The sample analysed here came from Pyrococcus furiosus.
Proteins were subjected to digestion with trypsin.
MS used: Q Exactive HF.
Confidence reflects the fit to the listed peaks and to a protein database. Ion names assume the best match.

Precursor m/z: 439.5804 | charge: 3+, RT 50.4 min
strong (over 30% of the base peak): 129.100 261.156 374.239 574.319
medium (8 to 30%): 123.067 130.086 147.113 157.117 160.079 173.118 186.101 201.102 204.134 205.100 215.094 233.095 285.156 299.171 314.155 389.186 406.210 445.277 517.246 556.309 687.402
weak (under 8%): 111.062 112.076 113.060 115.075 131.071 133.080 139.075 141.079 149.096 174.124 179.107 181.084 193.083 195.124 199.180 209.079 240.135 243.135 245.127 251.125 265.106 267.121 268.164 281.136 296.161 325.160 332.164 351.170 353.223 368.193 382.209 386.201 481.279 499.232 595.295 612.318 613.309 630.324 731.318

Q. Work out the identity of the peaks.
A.
ion	m/z
y1	147.113
y2	204.134
y3	261.156
y4	374.239
y5	445.277
y6	574.319
y7	687.402
b2	233.095
b3	332.164
b4	389.186
b5	517.246
b6	630.324
y1-17	130.086
y6-18	556.309
b3-18	314.155
b5-18	499.232
b6-18	612.318
a2	205.100
int IE	243.135
int VGQ	285.156
int GQL	299.171
int TVGQ	386.201

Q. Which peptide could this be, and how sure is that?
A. MTVGQLIEAIGGK - 99%

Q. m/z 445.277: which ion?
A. m/z 445.277: y5, the last 5 residues (AIGGK), charge 1+.

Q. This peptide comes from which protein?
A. DNA-directed RNA polymerase subunit beta (PF1564, Q8U0M3), residues 917 to 929.

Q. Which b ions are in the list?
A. b2, b3, b4, b5 and b6.